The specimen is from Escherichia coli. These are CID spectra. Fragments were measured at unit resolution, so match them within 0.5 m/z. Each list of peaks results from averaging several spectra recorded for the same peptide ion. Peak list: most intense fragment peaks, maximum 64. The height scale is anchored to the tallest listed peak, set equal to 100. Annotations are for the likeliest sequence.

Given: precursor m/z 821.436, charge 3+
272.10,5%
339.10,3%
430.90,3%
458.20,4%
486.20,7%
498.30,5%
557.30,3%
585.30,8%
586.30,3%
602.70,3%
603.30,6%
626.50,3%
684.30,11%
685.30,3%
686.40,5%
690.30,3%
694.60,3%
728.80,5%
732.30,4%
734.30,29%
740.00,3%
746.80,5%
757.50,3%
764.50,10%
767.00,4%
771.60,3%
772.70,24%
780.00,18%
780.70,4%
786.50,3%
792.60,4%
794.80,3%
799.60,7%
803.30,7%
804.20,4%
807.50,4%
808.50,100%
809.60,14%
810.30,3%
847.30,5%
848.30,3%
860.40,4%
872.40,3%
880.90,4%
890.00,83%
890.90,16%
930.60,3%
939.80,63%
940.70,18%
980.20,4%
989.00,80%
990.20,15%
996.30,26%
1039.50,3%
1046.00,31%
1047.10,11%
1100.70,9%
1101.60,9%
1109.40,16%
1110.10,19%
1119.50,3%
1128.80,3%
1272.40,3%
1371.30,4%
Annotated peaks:
y(7): 732.30
y(8): 860.40
y(8)(2+): 430.90
y(11)(2+): 602.70
y(14)(2+): 780.00
y(15)(2+): 808.50
y(16)(2+): 890.00
y(17)(2+): 939.80
y(18)(2+): 989.00
y(19)(2+): 1046.00
y(21)(3+): 772.70
b(4): 486.20
b(5): 585.30
b(6): 684.30
b(7): 847.30
a(10): 1101.60
b(20)(2+) or y(20)(2+): 1109.40
b(5) isotope: 586.30
b(6) isotope: 685.30
b(7) isotope: 848.30
Interpretation: FPQIVVYGPQETQDKGTTQVVK, 90%
Mods: none; Chemical formula: C111H176N28O35; Protein match: Hydroxyacylglutathione hydrolase GloB (gloB, P0AC84); Position in protein: 69-90; Protein's organism: Escherichia coli; Order taken from the database: P2-Q3, P9-E11, T12-D14, G16-K22